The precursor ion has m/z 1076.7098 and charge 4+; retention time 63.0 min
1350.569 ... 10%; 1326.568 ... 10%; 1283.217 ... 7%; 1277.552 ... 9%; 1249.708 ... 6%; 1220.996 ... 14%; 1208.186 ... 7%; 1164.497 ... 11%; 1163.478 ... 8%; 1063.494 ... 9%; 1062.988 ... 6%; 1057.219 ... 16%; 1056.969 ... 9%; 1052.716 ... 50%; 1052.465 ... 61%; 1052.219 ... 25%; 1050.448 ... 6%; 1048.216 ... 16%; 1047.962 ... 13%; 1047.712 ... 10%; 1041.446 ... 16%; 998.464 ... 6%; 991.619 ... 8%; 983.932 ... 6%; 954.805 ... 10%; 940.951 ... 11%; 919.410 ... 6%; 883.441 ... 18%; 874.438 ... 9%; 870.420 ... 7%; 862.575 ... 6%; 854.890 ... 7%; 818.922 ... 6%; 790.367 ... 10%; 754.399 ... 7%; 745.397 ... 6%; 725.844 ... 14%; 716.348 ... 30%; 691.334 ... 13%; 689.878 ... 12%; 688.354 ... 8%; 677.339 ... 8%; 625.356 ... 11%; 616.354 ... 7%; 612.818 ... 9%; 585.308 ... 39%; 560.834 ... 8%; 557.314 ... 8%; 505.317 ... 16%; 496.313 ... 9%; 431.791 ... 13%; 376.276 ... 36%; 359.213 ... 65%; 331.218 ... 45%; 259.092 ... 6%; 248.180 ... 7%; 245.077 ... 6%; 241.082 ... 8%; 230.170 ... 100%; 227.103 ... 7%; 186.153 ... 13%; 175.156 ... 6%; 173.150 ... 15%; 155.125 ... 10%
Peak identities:
y1+	376.28
y2+	505.32
y3+	862.58
y3++	431.79
y4+	991.62
y4++	496.31
y5++	560.83
y6+	1249.71
y6++	625.36
y7++	689.88
y8++	754.40
y9++	818.92
y10++	883.44
y11++	940.95
y12++	998.46
y13++	1062.99
b1+	359.21
b3+	585.31
b4+	716.35
b6+	870.42
b10++	691.33
y6-H2O++	616.35
y8-H2O++	745.40
y10-H2O++	874.44
b11-H3PO4++	725.84
b13-H3PO4++	854.89
b15-H3PO4++	983.93
b16-H3PO4++	1041.45
b18-H3PO4++	1163.48
b19-H3PO4++	1221.00
a3+	557.31
a4+	688.35
p-H3PO4++++	1052.22
internal-PE	227.10
internal-EE-H2O	241.08
internal-ED	245.08
internal-EE	259.09
intact tag	230.17
p-H3PO4++++ isotope	1052.47
p-H3PO4++++ 2nd isotope	1052.72
y13++ isotope	1063.49
Leading candidate: (+229.16)-EPEMPGPREES(+79.97)EEEEDEDDEEEEEEEK(+229.16)EK(+229.16)
Assignment confidence: very strong, 99%
Other possibilities: -
Backbone bonds with an ion: 18 of 28 | Protein: Protein DEK (DEK, P35659) | Species: Homo sapiens | Residues whose order the peaks leave open: P2-E3, P5-G6, P7-E10, S11-D16

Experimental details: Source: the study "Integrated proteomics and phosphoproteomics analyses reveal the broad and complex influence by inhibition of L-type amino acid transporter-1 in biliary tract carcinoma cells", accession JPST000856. Sample organism: Homo sapiens. Digestion protease: trypsin. Acquired on Q Exactive.